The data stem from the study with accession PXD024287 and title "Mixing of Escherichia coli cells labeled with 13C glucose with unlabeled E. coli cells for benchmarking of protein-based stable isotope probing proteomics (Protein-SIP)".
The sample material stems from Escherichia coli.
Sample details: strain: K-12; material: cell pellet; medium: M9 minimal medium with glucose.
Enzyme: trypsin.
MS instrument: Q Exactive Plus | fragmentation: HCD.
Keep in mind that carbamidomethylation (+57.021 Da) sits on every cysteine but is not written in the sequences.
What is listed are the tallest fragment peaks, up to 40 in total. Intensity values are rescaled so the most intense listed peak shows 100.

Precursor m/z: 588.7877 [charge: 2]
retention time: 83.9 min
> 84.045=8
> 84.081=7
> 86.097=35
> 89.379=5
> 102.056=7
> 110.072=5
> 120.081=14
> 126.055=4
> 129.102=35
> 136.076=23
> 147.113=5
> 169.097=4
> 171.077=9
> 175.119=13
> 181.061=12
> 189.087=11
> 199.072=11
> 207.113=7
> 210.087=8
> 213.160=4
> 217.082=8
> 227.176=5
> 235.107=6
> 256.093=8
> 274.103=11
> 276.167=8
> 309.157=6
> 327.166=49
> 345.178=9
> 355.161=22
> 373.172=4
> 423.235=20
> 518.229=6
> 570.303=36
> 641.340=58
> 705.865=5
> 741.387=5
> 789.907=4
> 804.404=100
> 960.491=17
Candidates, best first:
1) ESGVYAFFTR | 99%
PTMs: none | Molecular formula: C55H77N13O16 | Calculated mass: 1175.5611 Da | Explained intensity: 66% | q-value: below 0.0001 | Taxon: Escherichia coli | Measured neutral mass: 1175.561 Da | Order not fixed by the main ion series: E1-S2
Explained peaks:
804.404	y6+
641.340	y5+
570.303	y4+
136.076	imm(Y)
355.161	b4-H2O+
423.235	y3+
960.491	y8+
120.081	imm(F)
175.119	y1+
274.103	b3+
199.072	b2-H2O+
189.087	a2+
345.178	a4+
256.093	b3-H2O+
84.045	imm(E-H2O)
217.082	b2+
276.167	y2+
207.113	YA-CO internal
102.056	a1+
235.107	YA internal
518.229	b5-H2O+
373.172	b4+